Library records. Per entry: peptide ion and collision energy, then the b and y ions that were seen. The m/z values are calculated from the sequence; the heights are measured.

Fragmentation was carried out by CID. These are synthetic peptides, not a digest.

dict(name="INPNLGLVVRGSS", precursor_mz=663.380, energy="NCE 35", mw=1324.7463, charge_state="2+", masses=np.array([228.134, 406.204, 439.230, 505.273, 538.832, 549.817, 552.314, 604.341, 606.838, 609.336, 610.859, 717.425, 722.420, 774.447, 821.488, 887.531, 920.556, 1076.657, 1098.627]), heights=np.array([3, 6, 1, 6, 3, 100, 6, 7, 5, 2, 10, 2, 3, 13, 3, 3, 3, 2, 22]), ann=["b2", "y4", "b4", "y5", "b10^2", "y11^2", "b5", "y6", "y12^2", "b6", "b12^2", "y7", "b7", "y8", "b8", "y9", "b9", "b10", "y11"])

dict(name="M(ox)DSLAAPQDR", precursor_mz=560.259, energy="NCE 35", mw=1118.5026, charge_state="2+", masses=np.array([175.119, 263.070, 290.146, 329.169, 350.102, 418.204, 429.227, 463.186, 486.741, 515.257, 534.223, 586.294, 605.260, 657.331, 702.313, 770.416, 830.371, 857.448, 945.398, 972.474]), heights=np.array([1, 20, 1, 1, 9, 2, 1, 12, 1, 100, 36, 60, 35, 60, 1, 19, 1, 11, 2, 2]), ann=["y1", "b2", "y2", "y6^2", "b3", "y3", "y8^2", "b4", "y9^2", "y4", "b5", "y5", "b6", "y6", "b7", "y7", "b8", "y8", "b9", "y9"])

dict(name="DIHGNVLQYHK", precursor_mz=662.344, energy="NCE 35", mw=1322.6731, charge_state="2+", masses=np.array([284.172, 366.177, 423.199, 447.235, 479.759, 520.762, 537.242, 548.288, 575.294, 589.291, 604.830, 636.310, 688.378, 749.394, 787.446, 877.453, 901.489, 958.510, 1040.516, 1095.569, 1177.575]), heights=np.array([7, 20, 5, 13, 3, 2, 7, 100, 24, 13, 38, 23, 20, 12, 9, 16, 15, 73, 18, 6, 8]), ann=["y2", "b3", "b4", "y3", "y8^2", "b9^2", "b5", "y9^2", "y4", "b10^2", "y10^2", "b6", "y5", "b7", "y6", "b8", "y7", "y8", "b9", "y9", "b10"])

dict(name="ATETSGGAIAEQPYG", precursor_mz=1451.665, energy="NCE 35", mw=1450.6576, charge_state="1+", masses=np.array([464.214, 604.257, 664.294, 675.294, 777.378, 788.378, 859.416, 962.458, 988.458, 1049.490, 1116.517]), heights=np.array([7, 5, 9, 11, 9, 34, 20, 9, 36, 5, 100]), ann=["y4", "b7", "y6", "b8", "y7", "b9", "b10", "y10", "b11", "y11", "b12"])

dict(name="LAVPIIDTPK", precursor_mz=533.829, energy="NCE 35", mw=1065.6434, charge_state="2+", masses=np.array([185.128, 284.197, 345.213, 392.234, 441.768, 460.240, 573.324, 607.418, 686.408, 722.445, 783.461, 882.529, 953.567]), heights=np.array([15, 24, 2, 26, 34, 2, 2, 1, 2, 2, 100, 14, 1]), ann=["b2", "b3", "y3", "y7^2", "y8^2", "y4", "y5", "b6", "y6", "b7", "y7", "y8", "y9"])